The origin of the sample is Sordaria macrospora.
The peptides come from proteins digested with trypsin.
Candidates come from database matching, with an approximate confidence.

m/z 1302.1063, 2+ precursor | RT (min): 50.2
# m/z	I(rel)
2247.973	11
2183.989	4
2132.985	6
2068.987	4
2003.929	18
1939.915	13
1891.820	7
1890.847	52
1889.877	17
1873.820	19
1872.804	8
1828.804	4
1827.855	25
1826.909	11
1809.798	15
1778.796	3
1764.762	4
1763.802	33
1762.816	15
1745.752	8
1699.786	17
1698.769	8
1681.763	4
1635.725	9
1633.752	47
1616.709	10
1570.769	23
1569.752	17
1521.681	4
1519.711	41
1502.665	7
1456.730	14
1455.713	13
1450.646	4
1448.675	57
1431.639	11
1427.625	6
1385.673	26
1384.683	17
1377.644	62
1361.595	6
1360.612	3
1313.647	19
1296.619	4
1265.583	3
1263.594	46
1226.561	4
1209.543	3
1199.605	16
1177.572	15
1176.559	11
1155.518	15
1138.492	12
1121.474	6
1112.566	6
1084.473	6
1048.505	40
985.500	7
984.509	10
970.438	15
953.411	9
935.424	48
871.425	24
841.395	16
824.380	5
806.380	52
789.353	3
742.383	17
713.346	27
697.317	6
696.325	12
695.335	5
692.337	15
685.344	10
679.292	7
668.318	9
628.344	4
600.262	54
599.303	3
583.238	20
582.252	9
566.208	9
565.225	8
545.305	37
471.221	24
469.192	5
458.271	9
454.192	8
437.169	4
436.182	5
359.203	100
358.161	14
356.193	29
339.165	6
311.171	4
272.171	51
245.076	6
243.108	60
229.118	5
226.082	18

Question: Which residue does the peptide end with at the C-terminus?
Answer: R = arginine.

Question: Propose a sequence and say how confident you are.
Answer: NQLDEIQENAANSQLENM[Oxidation]SVSPR
Assignment confidence: secure, 99%

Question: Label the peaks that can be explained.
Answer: 226.082 b2-NH3, 229.118 internal LD, 243.108 b2, 245.076 internal DE, 272.171 y2, 339.165 b3-NH3, 356.193 b3, 358.161 internal LDE, 359.203 y3, 454.192 b4-NH3, 458.271 y4, 471.221 b4, 545.305 y5, 582.252 b5-H2O, 583.238 b5-NH3, 600.262 b5, 628.344 y6-CH4SO, 692.337 y6, 695.335 b6-H2O, 696.325 b6-NH3, 713.346 b6, 742.383 y7-CH4SO, 789.353 y7-NH3, 806.380 y7, 824.380 b7-NH3, 841.395 b7, 871.425 y8-CH4SO, 935.424 y8, 953.411 b8-NH3, 970.438 b8, 984.509 y9-CH4SO, 1048.505 y9, 1084.473 b9, 1112.566 y10-CH4SO, 1138.492 b10-NH3, 1155.518 b10, 1176.559 y10, 1177.572 y10 isotope, 1199.605 y11-CH4SO, 1209.543 b11-NH3, 1226.561 b11, 1263.594 y11, 1313.647 y12-CH4SO, 1360.612 y12-NH3, 1377.644 y12, 1384.683 y13-CH4SO, 1427.625 b13, 1431.639 y13-NH3, 1448.675 y13, 1455.713 y14-CH4SO, 1502.665 y14-NH3, 1519.711 y14, 1569.752 y15-CH4SO, 1616.709 y15-NH3, 1633.752 y15, 1745.752 y16-NH3, 1762.816 y16, 1873.820 y17-NH3, 1890.847 y17, 2003.929 y18, 2068.987 y19-CH4SO, 2132.985 y19